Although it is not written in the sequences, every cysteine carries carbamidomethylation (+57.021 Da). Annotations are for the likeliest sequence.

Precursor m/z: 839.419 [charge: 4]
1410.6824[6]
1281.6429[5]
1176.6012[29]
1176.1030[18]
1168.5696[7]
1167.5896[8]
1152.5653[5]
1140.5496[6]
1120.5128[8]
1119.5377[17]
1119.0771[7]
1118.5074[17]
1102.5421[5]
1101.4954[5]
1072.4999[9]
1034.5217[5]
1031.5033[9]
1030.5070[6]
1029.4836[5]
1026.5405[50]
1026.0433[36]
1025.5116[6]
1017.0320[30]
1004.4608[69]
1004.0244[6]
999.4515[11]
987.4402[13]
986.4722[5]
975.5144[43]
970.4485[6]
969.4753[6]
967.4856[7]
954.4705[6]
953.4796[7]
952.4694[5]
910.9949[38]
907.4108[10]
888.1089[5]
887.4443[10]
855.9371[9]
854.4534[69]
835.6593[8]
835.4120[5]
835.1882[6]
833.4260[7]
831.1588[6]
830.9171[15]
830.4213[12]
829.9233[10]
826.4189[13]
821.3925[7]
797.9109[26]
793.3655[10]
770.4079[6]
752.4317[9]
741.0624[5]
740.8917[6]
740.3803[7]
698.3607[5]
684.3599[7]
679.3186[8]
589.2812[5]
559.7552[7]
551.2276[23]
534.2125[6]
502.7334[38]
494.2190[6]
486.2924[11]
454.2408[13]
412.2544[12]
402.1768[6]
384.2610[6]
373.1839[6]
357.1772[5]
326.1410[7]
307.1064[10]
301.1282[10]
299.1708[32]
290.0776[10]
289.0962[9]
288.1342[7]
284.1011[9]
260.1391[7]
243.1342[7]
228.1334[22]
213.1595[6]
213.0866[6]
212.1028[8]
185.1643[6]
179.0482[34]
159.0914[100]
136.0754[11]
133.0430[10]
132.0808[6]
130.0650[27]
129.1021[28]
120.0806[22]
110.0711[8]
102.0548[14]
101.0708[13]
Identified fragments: 179.05 = y1 +C | 307.11 = y2 +Q | 551.23 = y4 +PF | 679.32 = y5 +K | 793.37 = y6 +N | 907.41 = y7 +N | 1004.46 = y8 +P | 502.73 = y8++ | 1118.51 = y9 +N | 559.76 = y9++ | 228.13 = b2 +LN | 299.17 = b3 +A | 412.25 = b4 +L | 752.43 = b7 +KPD | 740.89 = b13++ | 797.91 = b15++ +GG | 854.45 = b16++ +L | 910.99 = b17++ +I | 975.51 = b18++ +E | 1026.04 = b19++ +T | 684.36 = b19+++ | 1119.08 = b20++ +W | 1176.10 = b21++ +N | 1281.64 = b23++ +PN | 289.10 = y2-H2O | 290.08 = y2-NH3 | 987.44 = y8-NH3 | 494.22 = y8-NH3++ | 1017.03 = b19-H2O++ | 1167.59 = b21-NH3++ | 384.26 = a4 | 212.10 = NP internal | 213.09 = PD internal | 243.13 = IE internal | 260.14 = TW-CO internal | 288.13 = TW internal | 301.13 = WN internal | 357.18 = EGGL internal | 373.18 = PFQ internal | 402.18 = TWN internal | 454.24 = PNNK internal | 698.36 = PNNKPF internal | 101.07 = Imm-Q | 102.05 = Imm-E | 120.08 = Imm-F | 133.04 = Imm-C(cam) | 159.09 = Imm-W | 1026.54 = b19++ isotope | 1176.60 = b21++ isotope
Leading candidate: LNALKPDNRIESEGGLIETWNPNNKPFQC (firm)
Modifications: only the fixed ones
Chemical formula: C146H228N42O47S
Bonds covered: 18 of 28
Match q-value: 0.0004

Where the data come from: Proteolysis: trypsin. The spectra come from Orbitrap Exploris 480, and fragmentation was by HCD.